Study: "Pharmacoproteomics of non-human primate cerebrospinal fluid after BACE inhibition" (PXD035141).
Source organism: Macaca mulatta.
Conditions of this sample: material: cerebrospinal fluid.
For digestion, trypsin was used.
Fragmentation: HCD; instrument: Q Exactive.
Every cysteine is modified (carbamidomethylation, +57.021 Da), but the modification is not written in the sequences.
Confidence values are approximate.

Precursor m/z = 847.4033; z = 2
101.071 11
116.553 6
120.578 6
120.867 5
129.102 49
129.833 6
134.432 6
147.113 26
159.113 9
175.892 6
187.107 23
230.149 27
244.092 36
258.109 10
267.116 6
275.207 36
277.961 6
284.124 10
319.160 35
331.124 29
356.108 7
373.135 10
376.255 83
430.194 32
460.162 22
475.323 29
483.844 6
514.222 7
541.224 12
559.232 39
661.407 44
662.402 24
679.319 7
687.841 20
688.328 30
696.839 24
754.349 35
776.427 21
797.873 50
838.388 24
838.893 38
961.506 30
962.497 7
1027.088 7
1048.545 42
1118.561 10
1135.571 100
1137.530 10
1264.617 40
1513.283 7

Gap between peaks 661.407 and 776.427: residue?
Gap: 115.020 | Match: aspartate (D) | Residue mass: 115.027

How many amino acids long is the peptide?
15 residues in total.

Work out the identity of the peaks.
| m/z | ion |
|---|---|
| 101.07 | imm(Q) |
| 129.10 | y1-H2O+ |
| 147.11 | y1+ |
| 159.11 | a2+ |
| 187.11 | b2+ |
| 230.15 | int TK |
| 244.09 | int DQ |
| 258.11 | int QE |
| 275.21 | y2+ |
| 284.12 | b3-H2O+ |
| 331.12 | int SDQ |
| 373.14 | int DQE |
| 376.26 | y3+ |
| 430.19 | b4+ |
| 475.32 | y4+ |
| 541.22 | b5-H2O+ |
| 559.23 | b5+ |
| 661.41 | y5+ |
| 687.84 | y12-H2O++ |
| 688.33 | y12-NH3++ |
| 696.84 | y12++ |
| 754.35 | y13++ |
| 776.43 | y6+ |
| 797.87 | y14++ |
| 838.39 | precursor-H2O++ |
| 838.89 | precursor-NH3++ |
| 961.51 | y8+ |
| 1048.55 | y9+ |
| 1118.56 | y10-NH3+ |
| 1135.57 | y10+ |
| 1264.62 | y11+ |

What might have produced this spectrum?
VSDQESSNADWVTKK
How sure: 99%

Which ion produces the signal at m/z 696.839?
Ion: y12++. m/z: 696.839. Corresponds to the last 12 residues (QESSNADWVTKK), charge 2+.